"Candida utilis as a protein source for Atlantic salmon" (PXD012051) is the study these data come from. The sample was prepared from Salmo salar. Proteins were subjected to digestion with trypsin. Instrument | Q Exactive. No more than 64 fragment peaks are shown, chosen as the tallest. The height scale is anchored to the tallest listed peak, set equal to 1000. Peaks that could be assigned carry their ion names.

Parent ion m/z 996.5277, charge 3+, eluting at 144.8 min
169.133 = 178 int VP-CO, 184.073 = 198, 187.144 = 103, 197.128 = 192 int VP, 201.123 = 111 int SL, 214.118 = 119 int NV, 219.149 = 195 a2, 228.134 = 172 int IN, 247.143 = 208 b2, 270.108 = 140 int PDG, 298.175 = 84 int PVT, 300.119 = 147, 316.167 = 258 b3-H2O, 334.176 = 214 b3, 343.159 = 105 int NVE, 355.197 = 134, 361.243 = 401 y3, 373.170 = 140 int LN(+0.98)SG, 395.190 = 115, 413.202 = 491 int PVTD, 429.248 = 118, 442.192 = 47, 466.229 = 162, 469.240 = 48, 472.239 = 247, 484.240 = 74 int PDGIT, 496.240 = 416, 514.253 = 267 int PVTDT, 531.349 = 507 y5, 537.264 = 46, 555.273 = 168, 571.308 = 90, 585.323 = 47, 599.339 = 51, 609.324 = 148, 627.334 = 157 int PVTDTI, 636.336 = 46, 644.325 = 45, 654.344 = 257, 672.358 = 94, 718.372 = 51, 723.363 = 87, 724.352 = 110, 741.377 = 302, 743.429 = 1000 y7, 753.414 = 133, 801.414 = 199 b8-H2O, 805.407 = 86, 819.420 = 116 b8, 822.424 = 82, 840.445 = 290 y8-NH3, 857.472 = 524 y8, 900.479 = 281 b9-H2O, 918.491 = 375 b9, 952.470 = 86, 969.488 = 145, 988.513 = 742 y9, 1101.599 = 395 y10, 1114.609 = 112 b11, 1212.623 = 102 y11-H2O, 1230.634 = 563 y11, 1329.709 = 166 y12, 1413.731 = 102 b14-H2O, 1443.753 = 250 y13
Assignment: VFSLN(+0.98)SGLVPVTDTINVEIMNPDGITLK 0.90
Mods: deamidation on N5 | Monoisotopic mass: 2986.5573 Da | Mass error: +1.3 ppm | Matched intensity: 71% | Protein: Complement C3 isoform X1 (LOC106564830, A0A1S3L7F1) | Organism: Salmo salar | Residues the ladder does not order: V1-F2, L4-L8, P10-V11, T12-I15, P22-D23, G24-I25, T26-K28